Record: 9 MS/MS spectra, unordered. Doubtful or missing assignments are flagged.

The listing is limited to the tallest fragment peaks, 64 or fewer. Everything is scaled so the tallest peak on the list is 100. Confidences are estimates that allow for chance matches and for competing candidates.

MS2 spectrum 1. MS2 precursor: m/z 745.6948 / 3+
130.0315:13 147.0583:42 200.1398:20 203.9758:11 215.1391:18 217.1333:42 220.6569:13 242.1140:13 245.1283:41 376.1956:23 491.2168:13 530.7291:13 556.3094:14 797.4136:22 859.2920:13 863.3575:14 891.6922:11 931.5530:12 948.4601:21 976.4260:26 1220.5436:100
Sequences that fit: {"QVVSAATAC[+71.0371]IPFLE[+14.0157]NDDSNR": 0.25, "QVVSAATAC[+71.0371]IPFLEND[+14.0157]DSNR": 0.10}
Too few site-determining ions to place the modification firmly.
Observed mass: 2234.063 Da
Annotated peaks (top candidate): 200.1398 a2; 217.1333 internal PF-CO; 245.1283 internal PF; 376.1956 y3; 491.2168 y4; 556.3094 b6; 863.3575 y7; 976.4260 y8; 1220.5436 y10

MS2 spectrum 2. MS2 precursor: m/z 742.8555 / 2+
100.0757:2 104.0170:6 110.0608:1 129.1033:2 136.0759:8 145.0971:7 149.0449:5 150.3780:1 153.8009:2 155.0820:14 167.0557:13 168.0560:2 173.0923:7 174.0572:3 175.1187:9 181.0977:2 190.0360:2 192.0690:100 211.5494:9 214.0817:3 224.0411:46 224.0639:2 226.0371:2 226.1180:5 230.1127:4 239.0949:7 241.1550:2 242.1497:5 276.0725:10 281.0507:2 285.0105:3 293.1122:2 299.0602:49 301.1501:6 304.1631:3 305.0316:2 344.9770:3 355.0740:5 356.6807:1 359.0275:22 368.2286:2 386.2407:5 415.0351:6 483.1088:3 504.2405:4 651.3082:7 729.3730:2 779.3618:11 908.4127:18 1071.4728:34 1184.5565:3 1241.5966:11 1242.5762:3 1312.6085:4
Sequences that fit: {"ATAGLYEQFGE(me)ER": 0.80, "ATAGLYEQFGEE(me)R": 0.05}
Too few site-determining ions to place the modification firmly.
Organism: Bacillus subtilis | Observed mass: 1483.696 Da
Annotated peaks (top candidate): 136.0759 immonium Y; 145.0971 a2; 155.0820 b2-H2O; 173.0923 b2; 175.1187 y1; 226.1180 b3-H2O; 230.1127 internal TAG; 242.1497 internal AGL; 301.1501 b4; 304.1631 y2; 504.2405 y4; 651.3082 y5; 779.3618 y6; 908.4127 y7; 1071.4728 y8; 1184.5565 y9; 1312.6085 y11

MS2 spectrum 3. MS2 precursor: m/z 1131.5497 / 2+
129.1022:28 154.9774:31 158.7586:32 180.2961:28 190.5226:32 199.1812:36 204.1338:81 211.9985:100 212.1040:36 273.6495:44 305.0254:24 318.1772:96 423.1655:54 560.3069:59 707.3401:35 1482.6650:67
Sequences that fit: {"LLGGGGPNIDC[+71.0371]DASVLM[+15.9949]LENGK picked at isotope +2": 0.40, "LLGGGGPN[+0.9840]IDC[+71.0371]DASVLM[+15.9949]LENGK picked at isotope +1": 0.15}
The extra dalton could be deamidation or an isotope peak.
Observed mass: 2261.085 Da (M+2 peak)
Annotated peaks (top candidate): 129.1022 y1-H2O; 199.1812 a2; 204.1338 y2; 212.1040 internal GGP; 318.1772 y3; 560.3069 y5; 707.3401 y6

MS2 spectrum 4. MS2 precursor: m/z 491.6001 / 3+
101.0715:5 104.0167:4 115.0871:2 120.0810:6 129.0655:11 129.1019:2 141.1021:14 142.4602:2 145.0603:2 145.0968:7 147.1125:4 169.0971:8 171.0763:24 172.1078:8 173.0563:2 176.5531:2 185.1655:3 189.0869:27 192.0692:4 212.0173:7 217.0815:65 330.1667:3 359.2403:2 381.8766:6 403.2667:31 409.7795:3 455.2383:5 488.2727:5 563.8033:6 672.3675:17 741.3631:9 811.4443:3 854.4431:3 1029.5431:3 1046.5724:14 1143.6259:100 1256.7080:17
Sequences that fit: {"TDLPAFRPGDTLR(me)": 0.85}
Bonds covered: 6 of 12 | Organism: Bacillus subtilis | Observed mass: 1471.778 Da | Order not shown by the fragments: T1-D2, F6-R7, P8-D10, T11-R13
Annotated peaks: 120.0810 immonium F; 141.1021 internal PA-CO; 145.0603 internal GD-CO; 169.0971 internal PA; 172.1078 y1-NH3; 173.0563 internal GD; 189.0869 a2; 217.0815 b2; 330.1667 b3; 403.2667 y3; 488.2727 y8^2+; 563.8033 y10-NH3^2+; 672.3675 y6; 811.4443 y7-NH3; 1029.5431 y9-NH3; 1046.5724 y9; 1143.6259 y10; 1256.7080 y11

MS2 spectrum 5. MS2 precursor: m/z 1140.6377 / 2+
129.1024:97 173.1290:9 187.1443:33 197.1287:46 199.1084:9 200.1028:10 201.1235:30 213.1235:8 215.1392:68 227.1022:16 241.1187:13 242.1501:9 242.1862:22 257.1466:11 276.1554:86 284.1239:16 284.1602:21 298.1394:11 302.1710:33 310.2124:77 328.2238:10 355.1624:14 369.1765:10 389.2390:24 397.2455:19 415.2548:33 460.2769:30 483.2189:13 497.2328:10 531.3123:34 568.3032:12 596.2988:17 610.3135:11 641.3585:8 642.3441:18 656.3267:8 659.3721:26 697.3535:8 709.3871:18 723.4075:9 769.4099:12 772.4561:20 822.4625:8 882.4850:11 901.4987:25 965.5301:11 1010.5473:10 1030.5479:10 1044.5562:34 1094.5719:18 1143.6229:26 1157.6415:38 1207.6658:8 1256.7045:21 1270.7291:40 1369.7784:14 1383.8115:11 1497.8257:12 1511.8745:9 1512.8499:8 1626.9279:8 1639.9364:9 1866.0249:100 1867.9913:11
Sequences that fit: {"ITLSPEGAQLLLE(me)EIQAALKE": 0.90}
Bonds covered: 16 of 20 | Organism: Bacillus subtilis | Observed mass: 2279.261 Da | Order not shown by the fragments: I1-T2, P5-E6, G7-A8, K20-E21
Annotated peaks: 173.1290 internal LS-CO; 187.1443 a2; 197.1287 b2-H2O; 199.1084 internal PE-CO; 200.1028 internal AQ; 201.1235 internal LS; 215.1392 b2; 227.1022 internal PE; 242.1501 internal QL; 242.1862 internal LK; 276.1554 y2; 284.1239 internal PEG; 284.1602 internal TLS-H2O; 302.1710 internal TLS; 310.2124 b3-H2O; 328.2238 b3; 355.1624 internal PEGA; 389.2390 y3; 397.2455 b4-H2O; 415.2548 b4; 460.2769 y4; 483.2189 internal PEGAQ; 531.3123 y5; 642.3441 y6-NH3; 659.3721 y6; 769.4099 b8; 772.4561 y7; 901.4987 y8; 1010.5473 b10; 1044.5562 y9; 1157.6415 y10; 1270.7291 y11; 1383.8115 y12; 1511.8745 y13; 1639.9364 y15; 1866.0249 y17

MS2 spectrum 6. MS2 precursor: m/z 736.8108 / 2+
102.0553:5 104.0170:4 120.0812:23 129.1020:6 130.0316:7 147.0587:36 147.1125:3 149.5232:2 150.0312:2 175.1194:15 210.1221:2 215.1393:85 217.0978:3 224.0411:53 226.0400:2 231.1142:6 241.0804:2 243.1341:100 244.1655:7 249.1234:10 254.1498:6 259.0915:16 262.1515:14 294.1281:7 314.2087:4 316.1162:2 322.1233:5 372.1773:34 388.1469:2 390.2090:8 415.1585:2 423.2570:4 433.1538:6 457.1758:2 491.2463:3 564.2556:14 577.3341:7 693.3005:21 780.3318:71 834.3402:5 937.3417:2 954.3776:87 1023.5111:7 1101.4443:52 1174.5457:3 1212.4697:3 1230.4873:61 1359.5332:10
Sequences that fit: unidentified
Observed mass: 1471.607 Da

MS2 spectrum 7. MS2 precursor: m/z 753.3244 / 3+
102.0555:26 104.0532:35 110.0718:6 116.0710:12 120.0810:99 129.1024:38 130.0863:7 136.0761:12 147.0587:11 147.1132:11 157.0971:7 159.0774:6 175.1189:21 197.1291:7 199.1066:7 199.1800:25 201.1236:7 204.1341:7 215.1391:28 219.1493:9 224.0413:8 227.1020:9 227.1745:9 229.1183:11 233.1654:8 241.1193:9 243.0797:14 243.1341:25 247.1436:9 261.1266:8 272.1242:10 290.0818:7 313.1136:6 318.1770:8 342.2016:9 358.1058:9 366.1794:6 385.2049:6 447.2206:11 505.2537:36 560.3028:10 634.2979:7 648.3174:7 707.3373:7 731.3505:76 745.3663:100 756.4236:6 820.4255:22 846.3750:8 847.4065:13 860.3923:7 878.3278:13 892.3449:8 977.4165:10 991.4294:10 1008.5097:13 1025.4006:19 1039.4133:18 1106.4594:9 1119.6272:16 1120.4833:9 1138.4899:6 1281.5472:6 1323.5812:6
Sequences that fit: {"KMDENMEFLE(me)MDPEMAQR": 0.75}
Observed mass: 2256.951 Da
Annotated peaks: 102.0555 immonium E; 104.0532 immonium M; 120.0810 immonium F; 175.1189 y1; 366.1794 y6^2+; 505.2537 y4; 634.2979 y5; 731.3505 y6; 846.3750 y7; 878.3278 b7; 977.4165 y8; 1025.4006 b8; 1120.4833 y9; 1138.4899 b9; 1281.5472 b10

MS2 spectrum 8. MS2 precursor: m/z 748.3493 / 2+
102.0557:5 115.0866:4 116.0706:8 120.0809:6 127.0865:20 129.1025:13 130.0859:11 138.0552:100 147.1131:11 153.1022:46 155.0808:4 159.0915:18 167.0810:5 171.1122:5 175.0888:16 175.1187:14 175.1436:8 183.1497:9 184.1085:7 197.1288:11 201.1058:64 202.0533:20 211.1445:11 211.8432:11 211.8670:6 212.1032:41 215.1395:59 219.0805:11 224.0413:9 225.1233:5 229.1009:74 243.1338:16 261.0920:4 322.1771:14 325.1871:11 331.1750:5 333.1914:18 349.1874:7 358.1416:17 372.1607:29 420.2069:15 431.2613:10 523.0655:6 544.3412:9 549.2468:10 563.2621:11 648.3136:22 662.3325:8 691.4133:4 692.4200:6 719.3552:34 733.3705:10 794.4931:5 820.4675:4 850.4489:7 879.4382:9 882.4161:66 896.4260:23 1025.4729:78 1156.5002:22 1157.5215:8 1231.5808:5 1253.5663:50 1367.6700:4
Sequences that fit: {"ELPME(me)YAVEMNR": 0.90}
Bonds covered: 9 of 11 | Organism: Bacillus subtilis | Observed mass: 1494.684 Da | Order not shown by the fragments: E1-L2, M10-N11
Annotated peaks: 102.0557 a1; 175.1187 y1; 215.1395 a2; 225.1233 b2-H2O; 243.1338 b2; 322.1771 b3-H2O; 372.1607 internal PME(me); 420.2069 y3; 549.2468 y4; 648.3136 y5; 719.3552 y6; 882.4161 y7; 1025.4729 y8; 1156.5002 y9; 1253.5663 y10

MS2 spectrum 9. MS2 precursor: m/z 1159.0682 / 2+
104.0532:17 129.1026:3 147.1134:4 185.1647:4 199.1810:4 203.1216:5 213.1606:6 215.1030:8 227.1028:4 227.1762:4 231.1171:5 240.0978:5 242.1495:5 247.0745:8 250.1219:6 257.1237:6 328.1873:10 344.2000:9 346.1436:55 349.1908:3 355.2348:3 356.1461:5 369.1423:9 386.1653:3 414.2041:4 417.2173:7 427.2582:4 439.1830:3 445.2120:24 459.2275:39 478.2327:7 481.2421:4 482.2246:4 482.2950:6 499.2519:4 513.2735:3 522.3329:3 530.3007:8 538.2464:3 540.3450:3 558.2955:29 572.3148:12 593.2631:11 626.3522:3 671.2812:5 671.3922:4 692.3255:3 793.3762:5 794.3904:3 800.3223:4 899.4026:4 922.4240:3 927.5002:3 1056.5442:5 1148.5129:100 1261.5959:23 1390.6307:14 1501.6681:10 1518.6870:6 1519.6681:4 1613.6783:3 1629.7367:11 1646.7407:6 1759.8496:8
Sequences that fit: {"VDMVLIQQEIPEETVDEVCK": 0.90}
Organism: Bacillus subtilis | Observed mass: 2316.122 Da
Annotated peaks: 104.0532 immonium M; 129.1026 y1-H2O; 147.1134 y1; 185.1647 internal VL-CO; 199.1810 internal LI-CO; 203.1216 internal MV-CO; 213.1606 internal VL; 215.1030 b2; 227.1028 internal PE; 227.1762 internal LI; 231.1171 internal MV; 242.1495 internal IQ; 247.0745 internal DM; 250.1219 y2; 257.1237 internal QQ; 344.2000 internal MVL; 346.1436 b3; 349.1908 y3; 355.2348 internal LIQ; 356.1461 internal PEE; 386.1653 internal QQE; 417.2173 a4; 445.2120 b4; 459.2275 internal DMVL; 478.2327 y4; 499.2519 internal IQQE; 530.3007 a5; 558.2955 b5; 593.2631 y5; 671.3922 b6; 692.3255 y6; 793.3762 y7; 922.4240 y8; 927.5002 b8; 1056.5442 b9; 1148.5129 y10; 1261.5959 y11; 1390.6307 y12; 1501.6681 y13-NH3; 1518.6870 y13; 1629.7367 y14-NH3; 1646.7407 y14; 1759.8496 y15

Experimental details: Sample from Bacillus subtilis subsp. subtilis str. 168. The protease here was trypsin. The instrument used was Q Exactive.